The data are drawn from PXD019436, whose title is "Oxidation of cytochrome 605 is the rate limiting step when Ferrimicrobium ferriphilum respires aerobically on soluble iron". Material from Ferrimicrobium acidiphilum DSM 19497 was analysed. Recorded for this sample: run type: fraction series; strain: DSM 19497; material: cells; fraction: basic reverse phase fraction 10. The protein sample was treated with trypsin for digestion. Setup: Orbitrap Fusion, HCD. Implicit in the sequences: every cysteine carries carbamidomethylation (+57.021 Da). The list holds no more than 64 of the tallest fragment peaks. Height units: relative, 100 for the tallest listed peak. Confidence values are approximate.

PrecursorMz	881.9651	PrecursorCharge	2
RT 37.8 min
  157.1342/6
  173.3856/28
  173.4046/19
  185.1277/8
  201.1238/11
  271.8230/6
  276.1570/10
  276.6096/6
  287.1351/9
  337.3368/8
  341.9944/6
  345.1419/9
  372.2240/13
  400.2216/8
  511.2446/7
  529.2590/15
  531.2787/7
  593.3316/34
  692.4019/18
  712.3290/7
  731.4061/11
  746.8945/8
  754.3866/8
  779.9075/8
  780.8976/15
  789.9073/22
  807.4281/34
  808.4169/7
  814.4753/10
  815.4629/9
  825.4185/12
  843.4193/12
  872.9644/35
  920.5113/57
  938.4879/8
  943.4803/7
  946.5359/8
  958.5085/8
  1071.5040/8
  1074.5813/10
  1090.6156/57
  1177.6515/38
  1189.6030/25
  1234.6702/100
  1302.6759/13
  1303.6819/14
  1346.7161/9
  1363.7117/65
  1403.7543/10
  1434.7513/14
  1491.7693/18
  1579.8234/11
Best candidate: LASGAEGSGIIDVGFLEK 0.99
Modifications: none; Molecular formula: C78H127N19O27; Monoisotopic mass: 1761.9149 Da; Precursor error: +0.4 ppm; Cleavages seen: 13 of 17; Protein: Phosphorylated carbohydrates phosphatase (FEAC_25140, A0A0D8FU21); Position in protein: 229-246; Organism: Ferrimicrobium acidiphilum; Neutral mass: 1761.916 Da; Order not fixed by the main ion series: G9-I10, G14-L16, E17-K18
Identified fragments:
157.1342  a2
185.1277  b2
276.1570  y2
287.1351  ASGA internal
345.1419  SGAE internal
372.2240  a5
400.2216  b5
529.2590  b6
593.3316  y5
692.4019  y6
712.3290  b9-18
780.8976  y16-18^2
789.9073  y16^2
807.4281  y7
825.4185  y17^2
843.4193  b10
872.9644  precursor-18^2
920.5113  y8
938.4879  b11-18
1090.6156  y10
1177.6515  y11
1234.6702  y12
1363.7117  y13
1434.7513  y14
1491.7693  y15